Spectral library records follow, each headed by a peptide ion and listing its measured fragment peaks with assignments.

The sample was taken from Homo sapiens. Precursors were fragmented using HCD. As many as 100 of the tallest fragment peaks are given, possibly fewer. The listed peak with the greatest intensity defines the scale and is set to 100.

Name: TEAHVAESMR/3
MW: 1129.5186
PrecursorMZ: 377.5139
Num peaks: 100
110.072 68 immonium H
110.078 4
120.081 25
122.082 11
129.053 6
129.102 35
130.087 6
136.076 6
136.087 4
140.071 18
143.118 22 internal VA-CO
144.063 3
147.113 11
149.024 20
156.139 3
157.133 9
158.092 4 y_1-NH3
166.061 3
168.066 11
169.134 3
170.045 3
171.113 10 internal VA
175.119 29 y_1
181.109 13 internal AH-CO
185.093 11
185.129 2
191.118 13
192.077 11
199.106 2
201.123 2
203.103 28 a_2
203.120 5
208.953 2
209.103 56 internal AH
209.140 13
210.949 3
213.087 3 b_2-H2O
217.137 11
231.097 15 b_2
234.145 4
237.137 6
248.153 3
251.151 11
266.126 2
266.160 10
274.013 3
284.009 6
288.203 5
289.133 3 y_2-NH3
292.141 3
301.133 3
306.159 4 y_2
308.171 12 internal AHV
315.203 10
320.134 25 internal EAH-H2O
327.162 3
338.145 17 internal EAH
344.190 3
359.067 6
391.209 10
393.192 38 y_3
403.562 5
411.202 4
413.220 4
415.201 24 y_7²⁺
416.251 4
419.204 4
421.184 3 b_4-H2O
423.733 5
425.263 3
426.246 9
433.202 4
439.194 13 b_4
450.720 5 y_8²⁺
452.260 4
469.276 3
472.259 15
482.231 3
499.263 3
504.221 6 y_4-H2O
506.238 13 y_9-H2O²⁺
509.275 3
516.260 3
521.271 4
522.233 31 y_4
536.315 3
568.343 3
575.263 3 y_5-H2O
586.358 19
593.177 3
593.271 100 y_5
640.357 4
641.357 4
657.392 6
659.371 4
692.340 72 y_6
703.474 3
846.461 3
943.524 3
944.511 4
Certainty: very high

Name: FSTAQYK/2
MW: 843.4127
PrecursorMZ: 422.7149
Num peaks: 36
120.081 100 immonium F
129.103 7 y_1-H2O
130.087 2 y_1-NH3
136.077 3 immonium Y
143.119 2
147.113 5 y_1
159.093 2
162.092 8
173.093 2 internal TA
189.088 2 internal ST
189.104 4
200.103 3 internal AQ
207.114 27 a_2
217.099 3 b_2-H2O
235.109 8 b_2
264.136 2
277.154 2
292.168 2 y_2-H2O
296.660 3 y_5-H2O²⁺
301.152 6 internal TAQ
310.177 17 y_2
318.147 2 b_3-H2O
331.169 3
388.183 4 internal STAQ
420.226 6 y_3-H2O
438.237 6 y_3
464.219 2 internal TAQY
509.274 14 y_4
551.255 2
610.322 33 y_5
644.307 9
661.332 7
674.345 4
679.345 3 y_6-H2O
697.354 42 y_6
707.344 4
Certainty: very high

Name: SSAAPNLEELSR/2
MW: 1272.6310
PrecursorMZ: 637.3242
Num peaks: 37
129.102 4
132.481 2
140.542 2
147.112 2
155.082 2
157.061 5 b_2-H2O
170.680 2
175.072 2 b_2
175.120 3 y_1
183.077 5
187.577 2
212.104 3 internal PN
218.009 2
219.336 2
228.098 51 b_3-H2O
246.109 31 b_3
251.139 2
253.013 2
253.781 2
262.127 2
262.152 4 y_2
272.126 2
289.152 11 a_4
294.952 2
299.135 4 b_4-H2O
317.147 18 b_4
479.254 13 y_8²⁺
504.280 5 y_4
633.321 10 y_5
746.401 10 y_6
765.428 12
860.443 3 y_7
957.503 100 y_8
988.672 3
1004.534 3
1028.545 9 y_9
1033.008 3
Certainty: very high

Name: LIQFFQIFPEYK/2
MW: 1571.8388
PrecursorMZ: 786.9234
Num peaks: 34
120.081 35 immonium F
131.371 5
147.113 6 y_1
151.503 5
157.653 6
199.107 7 internal PE-CO
199.180 63 a_2
227.102 14 internal PE
227.175 13 b_2
230.127 8
236.264 6
242.149 9 internal IQ
248.139 12 internal QF-CO
276.135 17 internal QF
292.166 10 y_2-H2O
310.175 69 y_2
355.233 36 b_3
390.167 14 internal PEY
406.175 12
421.209 9 y_3-H2O
423.204 12 internal QFF
536.273 100 y_4
595.709 9
647.318 9
664.840 9 y_10-H2O²⁺
665.334 15 y_5-H2O
683.338 47 y_5
796.425 15 y_6
907.454 10 y_7-NH3
924.483 12 y_7
1055.896 10
1072.534 27
1218.621 28 y_9
1347.678 11
Certainty: very high